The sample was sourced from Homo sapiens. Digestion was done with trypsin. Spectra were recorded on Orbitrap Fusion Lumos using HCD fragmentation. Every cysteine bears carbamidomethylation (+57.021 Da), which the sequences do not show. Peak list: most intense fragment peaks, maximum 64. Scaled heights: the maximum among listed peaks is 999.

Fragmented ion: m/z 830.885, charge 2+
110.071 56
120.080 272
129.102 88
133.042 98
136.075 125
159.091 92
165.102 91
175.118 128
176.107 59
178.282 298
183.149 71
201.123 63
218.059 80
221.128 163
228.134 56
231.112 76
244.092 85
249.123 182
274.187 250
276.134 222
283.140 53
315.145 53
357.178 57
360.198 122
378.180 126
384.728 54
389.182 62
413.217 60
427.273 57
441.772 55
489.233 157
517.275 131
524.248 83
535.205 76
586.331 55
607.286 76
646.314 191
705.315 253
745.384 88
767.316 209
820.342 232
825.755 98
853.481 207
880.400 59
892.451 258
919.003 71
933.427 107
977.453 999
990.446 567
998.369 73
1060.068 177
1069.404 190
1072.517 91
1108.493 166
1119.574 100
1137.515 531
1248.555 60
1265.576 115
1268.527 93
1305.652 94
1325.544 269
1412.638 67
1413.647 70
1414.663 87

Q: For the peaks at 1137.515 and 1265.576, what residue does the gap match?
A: The separation is 128.061, consistent with glutamine (Q) at residue mass 128.059.

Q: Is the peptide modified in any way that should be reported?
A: Negative.

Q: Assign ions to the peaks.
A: y_1 +R = 175.118, y_3 +GQ = 360.198, y_6 +SEE = 705.315, y_7 +D = 820.342, y_8 +L = 933.427, y_9 +G = 990.446, y_10 +F = 1137.515, y_11 +Q = 1265.576, y_12 +F = 1412.638, b_2 +FT = 249.123, b_4 +FQ = 524.248, y_11-NH3 = 1248.555, b_2-H2O = 231.112, b_3-H2O = 378.180, a_2 = 221.128, Imm-F = 120.080, y_12 isotope = 1413.647

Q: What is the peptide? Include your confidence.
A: FTFQFGLDSEEGQR [confident]

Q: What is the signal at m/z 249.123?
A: The peak at m/z 249.123 is assigned to b_2, which represents the first 2 residues (FT), charge 1+.

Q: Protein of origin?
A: DCN1-like protein 3 (DCUN1D3, Q8IWE4), residues 185 to 198.

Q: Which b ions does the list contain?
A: b2 and b4.

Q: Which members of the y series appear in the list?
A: y1, y3, y6, y7, y8, y9, y10, y11 and y12.